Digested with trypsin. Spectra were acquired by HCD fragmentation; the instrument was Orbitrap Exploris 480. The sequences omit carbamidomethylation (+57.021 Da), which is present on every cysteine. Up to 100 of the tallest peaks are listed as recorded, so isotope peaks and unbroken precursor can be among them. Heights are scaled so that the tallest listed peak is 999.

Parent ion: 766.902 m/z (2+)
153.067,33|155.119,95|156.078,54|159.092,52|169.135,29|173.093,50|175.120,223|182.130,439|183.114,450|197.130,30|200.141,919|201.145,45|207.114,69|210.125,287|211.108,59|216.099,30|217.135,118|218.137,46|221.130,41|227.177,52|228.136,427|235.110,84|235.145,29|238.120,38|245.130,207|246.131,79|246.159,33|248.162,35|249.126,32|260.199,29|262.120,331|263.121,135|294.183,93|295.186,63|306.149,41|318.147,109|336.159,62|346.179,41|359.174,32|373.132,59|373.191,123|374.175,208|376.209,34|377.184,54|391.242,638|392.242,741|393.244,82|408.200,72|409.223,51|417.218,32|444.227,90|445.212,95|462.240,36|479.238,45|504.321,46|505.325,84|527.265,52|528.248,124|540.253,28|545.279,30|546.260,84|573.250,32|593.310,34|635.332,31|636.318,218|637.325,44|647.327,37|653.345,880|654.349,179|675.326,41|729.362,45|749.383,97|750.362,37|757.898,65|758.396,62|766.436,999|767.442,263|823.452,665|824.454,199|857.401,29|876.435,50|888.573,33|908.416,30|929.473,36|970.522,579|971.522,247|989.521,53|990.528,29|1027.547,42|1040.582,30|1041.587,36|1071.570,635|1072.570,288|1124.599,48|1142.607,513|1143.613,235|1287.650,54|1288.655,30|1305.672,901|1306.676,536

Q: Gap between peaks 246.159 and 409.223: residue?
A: Spacing 163.064 -> tyrosine (Y), residue mass 163.063.

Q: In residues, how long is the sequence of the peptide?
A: 13 residues in total.

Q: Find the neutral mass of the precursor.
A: Subtract 1.00728 from the m/z and multiply the result by 2: 1531.789 Da.

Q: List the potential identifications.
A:
  QVYATFGIPFYAR 0.99

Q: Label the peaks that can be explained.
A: internal AT at 173.093, y1 at 175.120, a2 at 200.141, a2 iso1 at 201.145, internal YA-CO at 207.114, b2-H2O at 210.125, b2-NH3 at 211.108, internal PF-CO at 217.135, internal PF-CO iso1 at 218.137, internal TF-CO at 221.130, b2 at 228.136, internal YA at 235.110, internal PF at 245.130, internal PF iso1 at 246.131, y2 at 246.159, internal TF at 249.126, internal TFG at 306.149, internal YAT-H2O at 318.147, internal YAT at 336.159, b3-H2O at 373.191, b3-NH3 at 374.175, internal ATFG at 377.184, y3 at 409.223, b4-H2O at 444.227, b4-NH3 at 445.212, b4 at 462.240, b5-H2O at 545.279, b5-NH3 at 546.260, y5-NH3 at 636.318, y5-NH3 iso1 at 637.325, y5 at 653.345, y5 iso1 at 654.349, prec-H2O²⁺ at 757.898, prec-H2O²⁺ iso1 at 758.396, y7 at 823.452, y7 iso1 at 824.454, y8 at 970.522, y8 iso1 at 971.522, y9 at 1071.570, y9 iso1 at 1072.570, y10 at 1142.607, y10 iso1 at 1143.613, b11 at 1287.650, b11 iso1 at 1288.655, y11 at 1305.672, y11 iso1 at 1306.676

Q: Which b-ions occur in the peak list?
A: b2, b4 and b11.

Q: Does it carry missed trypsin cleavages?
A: Missed cleavages: none.

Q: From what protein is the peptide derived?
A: Ubiquitin carboxyl-terminal hydrolase 7 (A0A8R2C6P0), residues 1013 to 1025 (other genes whose proteins hold it: 4).

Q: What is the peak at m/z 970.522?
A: m/z 970.522 is y8: the last 8 residues (FGIPFYAR), charge 1+.